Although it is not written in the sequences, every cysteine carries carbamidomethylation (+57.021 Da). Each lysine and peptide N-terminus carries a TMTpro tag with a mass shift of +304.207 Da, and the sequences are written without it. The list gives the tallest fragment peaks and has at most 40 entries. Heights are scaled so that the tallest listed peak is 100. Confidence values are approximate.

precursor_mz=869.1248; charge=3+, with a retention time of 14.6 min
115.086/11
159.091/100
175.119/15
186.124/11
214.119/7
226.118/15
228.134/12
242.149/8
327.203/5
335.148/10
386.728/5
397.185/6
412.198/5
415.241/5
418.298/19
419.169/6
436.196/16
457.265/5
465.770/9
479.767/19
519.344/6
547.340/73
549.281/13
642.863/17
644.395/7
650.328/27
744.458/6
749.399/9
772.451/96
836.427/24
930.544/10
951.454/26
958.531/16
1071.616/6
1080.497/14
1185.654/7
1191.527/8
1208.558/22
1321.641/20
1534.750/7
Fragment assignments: y(1) 175.12 | y(2) 335.15 | y(3) 436.20 | y(4) 549.28 | y(5) 650.33 | y(6) 749.40 | y(7) 836.43 | y(8) 951.45 | y(9) 1080.50 | y(10) 1208.56 | y(11) 1321.64 | y(13) 1534.75 | b(1) 418.30 | b(2) 547.34 | b(3) 644.40 | b(4) 772.45 | b(5) 958.53 | b(6) 1071.62 | b(7) 1185.65 | y(3)-NH3 419.17 | y(10)-NH3 1191.53 | a(2) 519.34 | a(4) 744.46 | int NV-CO 186.12 | int NV 214.12 | int PQ 226.12 | int IN 228.13 | int LQ 242.15 | int INV 327.20 | int PQW 412.20 | imm W 159.09
First choice: LEPQWINVLQEDSVTLTCR 99%
Elemental formula: C108[13C]7H186N28[15N]2O36S | Theoretical neutral mass: 2604.3542 Da | Cleavages seen: 18 of 18 | Neutral mass: 2604.353 Da

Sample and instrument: Derived from Homo sapiens. Recorded for this sample: run type: fraction series; material: spinal cord tissue; extract: high-pH reversed-phase peptide fraction; fraction: 87. Digested with trypsin. The peptide ions were fragmented by HCD; the mass spectrometer was Orbitrap Astral.